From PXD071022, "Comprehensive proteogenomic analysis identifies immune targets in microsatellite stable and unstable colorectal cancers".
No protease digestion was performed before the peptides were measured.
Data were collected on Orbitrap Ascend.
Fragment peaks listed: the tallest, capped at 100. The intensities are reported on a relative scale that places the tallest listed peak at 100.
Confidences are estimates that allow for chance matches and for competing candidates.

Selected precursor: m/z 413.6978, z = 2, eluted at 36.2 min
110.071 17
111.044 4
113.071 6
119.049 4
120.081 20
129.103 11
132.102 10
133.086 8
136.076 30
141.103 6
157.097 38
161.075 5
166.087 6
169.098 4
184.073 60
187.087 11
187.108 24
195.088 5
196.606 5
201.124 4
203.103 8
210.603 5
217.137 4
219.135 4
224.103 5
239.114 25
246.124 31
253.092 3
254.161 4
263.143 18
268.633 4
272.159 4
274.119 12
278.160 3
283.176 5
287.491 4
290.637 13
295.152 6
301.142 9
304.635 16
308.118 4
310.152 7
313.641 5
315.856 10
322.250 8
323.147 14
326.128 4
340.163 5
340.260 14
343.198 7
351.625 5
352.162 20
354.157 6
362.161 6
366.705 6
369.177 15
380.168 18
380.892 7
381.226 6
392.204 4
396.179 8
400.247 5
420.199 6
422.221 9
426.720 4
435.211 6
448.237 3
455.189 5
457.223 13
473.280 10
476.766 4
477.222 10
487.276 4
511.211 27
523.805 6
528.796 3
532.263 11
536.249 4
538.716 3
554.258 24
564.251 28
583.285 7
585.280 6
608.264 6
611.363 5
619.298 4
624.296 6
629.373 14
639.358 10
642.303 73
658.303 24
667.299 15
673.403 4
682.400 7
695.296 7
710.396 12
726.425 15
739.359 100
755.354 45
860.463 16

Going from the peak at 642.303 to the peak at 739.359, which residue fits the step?
Subtraction gives 97.056, which matches the residue mass of proline (P) (97.053).

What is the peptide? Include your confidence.
SPGGAHGML, probability 0.99

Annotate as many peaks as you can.
ion	m/z
immonium H	110.071
y1	132.102
a2	157.097
b3-H2O	224.103
y2	263.143
GGAH internal	323.147
HGM internal	326.128
b5-H2O	352.162
PGGAH internal	420.199
y4	457.223
PGGAHG internal	477.222
b7	564.251
y6	585.280
y7	642.303
a8	667.299
b8	695.296
y8	739.359